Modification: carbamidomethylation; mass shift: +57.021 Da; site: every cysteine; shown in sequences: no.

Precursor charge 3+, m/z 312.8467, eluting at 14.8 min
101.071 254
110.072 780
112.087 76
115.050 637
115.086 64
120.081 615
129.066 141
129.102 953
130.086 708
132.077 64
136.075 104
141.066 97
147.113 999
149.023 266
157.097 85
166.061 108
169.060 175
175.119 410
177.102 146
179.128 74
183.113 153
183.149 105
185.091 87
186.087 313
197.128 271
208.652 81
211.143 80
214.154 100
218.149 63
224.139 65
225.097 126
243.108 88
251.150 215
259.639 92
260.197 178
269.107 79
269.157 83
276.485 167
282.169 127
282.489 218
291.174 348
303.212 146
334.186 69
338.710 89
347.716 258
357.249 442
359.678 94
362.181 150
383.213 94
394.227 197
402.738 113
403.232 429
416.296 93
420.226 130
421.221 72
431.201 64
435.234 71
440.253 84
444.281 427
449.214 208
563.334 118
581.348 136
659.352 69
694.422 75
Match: GGQLHSPLK
Est. probability: 99%
Modifications: none | Chemical formula: C41H69N13O12 | Bond coverage: 8 of 8 | Protein: Protein FAM209A (FAM209A, Q5JX71) | Protein's organism: Homo sapiens | Measured neutral mass: 935.518 Da
Annotation: [(147.113, "y1+"), (260.197, "y2+"), (357.249, "y3+"), (179.128, "y3++"), (444.281, "y4+"), (291.174, "y5++"), (694.422, "y6+"), (347.716, "y6++"), (440.253, "y8++"), (115.050, "b2+"), (243.108, "b3+"), (129.102, "y1-H2O+"), (130.086, "y1-NH3+"), (563.334, "y5-H2O+"), (282.169, "y5-H2O++"), (338.710, "y6-H2O++"), (402.738, "y7-H2O++"), (403.232, "y7-NH3++"), (225.097, "b3-H2O+"), (157.097, "internal-SP-CO"), (183.149, "internal-PL-CO"), (185.091, "internal-SP"), (186.087, "internal-GQ"), (211.143, "internal-PL"), (251.150, "internal-LH"), (435.234, "internal-LHSP"), (101.071, "imm Q"), (110.072, "imm H")]

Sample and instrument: In terms of species, the sample is from Homo sapiens. Conditions of this sample: material: ejaculated spermatozoa. Peptides were generated by digestion with trypsin. Fragmented by HCD.